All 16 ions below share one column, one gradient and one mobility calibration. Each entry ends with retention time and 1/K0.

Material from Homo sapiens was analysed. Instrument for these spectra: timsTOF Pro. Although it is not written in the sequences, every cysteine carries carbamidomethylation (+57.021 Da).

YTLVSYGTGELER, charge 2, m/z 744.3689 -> 1/K0 1.007, RT 56.0 min
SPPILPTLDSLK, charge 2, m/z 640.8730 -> 1/K0 0.942, RT 72.7 min
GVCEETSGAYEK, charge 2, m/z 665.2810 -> 1/K0 0.942, RT 23.6 min
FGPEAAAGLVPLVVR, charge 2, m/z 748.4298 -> 1/K0 1.003, RT 84.0 min
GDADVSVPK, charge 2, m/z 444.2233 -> 1/K0 0.785, RT 25.5 min
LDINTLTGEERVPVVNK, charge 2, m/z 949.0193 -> 1/K0 1.142, RT 67.5 min
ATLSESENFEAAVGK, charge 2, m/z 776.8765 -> 1/K0 1.019, RT 49.1 min
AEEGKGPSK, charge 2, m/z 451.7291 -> 1/K0 0.790, RT 6.1 min
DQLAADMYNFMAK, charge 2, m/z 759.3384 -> 1/K0 1.030, RT 77.7 min
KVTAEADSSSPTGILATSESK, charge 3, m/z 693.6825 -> 1/K0 0.995, RT 40.3 min
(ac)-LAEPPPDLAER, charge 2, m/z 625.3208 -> 1/K0 0.926, RT 39.6 min
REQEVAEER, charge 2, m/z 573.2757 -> 1/K0 0.868, RT 1.2 min
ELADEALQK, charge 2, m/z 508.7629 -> 1/K0 0.837, RT 32.0 min
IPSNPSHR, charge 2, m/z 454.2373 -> 1/K0 0.785, RT 4.6 min
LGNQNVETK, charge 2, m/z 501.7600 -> 1/K0 0.837, RT 14.3 min
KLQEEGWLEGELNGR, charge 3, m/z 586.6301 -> 1/K0 0.860, RT 57.0 min